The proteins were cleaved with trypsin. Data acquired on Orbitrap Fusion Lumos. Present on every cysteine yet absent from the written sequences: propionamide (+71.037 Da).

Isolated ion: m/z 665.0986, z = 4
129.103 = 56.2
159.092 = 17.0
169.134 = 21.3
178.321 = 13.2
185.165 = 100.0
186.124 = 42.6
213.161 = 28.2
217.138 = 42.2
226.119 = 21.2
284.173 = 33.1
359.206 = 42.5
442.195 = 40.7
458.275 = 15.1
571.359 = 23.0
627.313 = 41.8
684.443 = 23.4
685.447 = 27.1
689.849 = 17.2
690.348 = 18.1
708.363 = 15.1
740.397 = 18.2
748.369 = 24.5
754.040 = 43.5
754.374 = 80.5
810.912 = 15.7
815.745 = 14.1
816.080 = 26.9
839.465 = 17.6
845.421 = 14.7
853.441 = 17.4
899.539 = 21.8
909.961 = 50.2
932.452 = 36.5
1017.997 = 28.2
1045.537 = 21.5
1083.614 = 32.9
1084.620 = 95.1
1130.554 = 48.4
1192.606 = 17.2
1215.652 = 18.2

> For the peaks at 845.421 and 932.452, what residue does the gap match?
Spacing 87.031 -> serine (S), residue mass 87.032.

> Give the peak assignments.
{"129.103": "y(1)-H2O", "159.092": "imm(W)", "185.165": "a(2)", "186.124": "int. GK", "213.161": "b(2)", "226.119": "int. PQ", "284.173": "y(2)", "442.195": "int. PQTD", "627.313": "int. PTLEW", "689.849": "y(10)²⁺", "690.348": "y(10)²⁺ M+1", "708.363": "y(5)", "754.040": "y(18)³⁺", "754.374": "y(11)²⁺", "810.912": "y(12)²⁺", "815.745": "y(20)³⁺", "816.080": "y(20)³⁺ M+1", "839.465": "b(8)", "845.421": "y(6)", "853.441": "y(21)³⁺", "909.961": "y(14)²⁺", "932.452": "y(7)", "1017.997": "y(16)²⁺", "1045.537": "y(8)", "1130.554": "y(18)²⁺", "1192.606": "y(9)"}

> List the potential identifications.
VLGKPQTDPTLEWFLSHCHIHK (prob. 99%)
Another precursor seems to contribute: IMGGADVILVPSR, 2+, precursor 664.38. Ions: y(3) 359.206, y(4) 458.275, y(5) 571.359, y(6) 684.443, y(11) 1083.614